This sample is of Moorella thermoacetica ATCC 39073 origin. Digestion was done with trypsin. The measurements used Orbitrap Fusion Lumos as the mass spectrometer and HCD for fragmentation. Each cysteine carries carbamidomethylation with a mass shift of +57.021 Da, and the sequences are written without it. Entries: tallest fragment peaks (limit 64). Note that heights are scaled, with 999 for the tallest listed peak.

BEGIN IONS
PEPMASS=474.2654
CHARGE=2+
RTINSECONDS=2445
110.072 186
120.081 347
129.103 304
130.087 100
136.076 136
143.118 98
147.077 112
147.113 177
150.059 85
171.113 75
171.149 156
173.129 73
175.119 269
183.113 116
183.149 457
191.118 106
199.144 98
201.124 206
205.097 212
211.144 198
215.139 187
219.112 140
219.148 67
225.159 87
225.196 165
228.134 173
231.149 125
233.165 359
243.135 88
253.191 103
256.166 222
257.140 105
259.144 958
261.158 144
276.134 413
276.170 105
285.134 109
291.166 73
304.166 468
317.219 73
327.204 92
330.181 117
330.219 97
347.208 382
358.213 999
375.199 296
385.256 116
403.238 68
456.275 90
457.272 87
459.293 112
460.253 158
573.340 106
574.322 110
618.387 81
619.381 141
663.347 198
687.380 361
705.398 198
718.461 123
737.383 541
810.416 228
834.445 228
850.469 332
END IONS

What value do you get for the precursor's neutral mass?
Using (m/z − 1.00728) × 2, the mass is 946.516 Da.

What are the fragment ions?
129.10 y1-H2O; 130.09 y1-NH3; 136.08 imm(Y); 147.11 y1; 183.15 a2; 211.14 b2; 317.22 y3; 459.29 y5; 574.32 y6; 737.38 y7; 850.47 y8

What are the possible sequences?
1) PLYDAAGIK (prob. 90%)
Probably co-isolated: LFNLAQNK [z=2] - 261.16 b2; 460.25 y4; 573.34 y5; 687.38 b6; 834.45 y7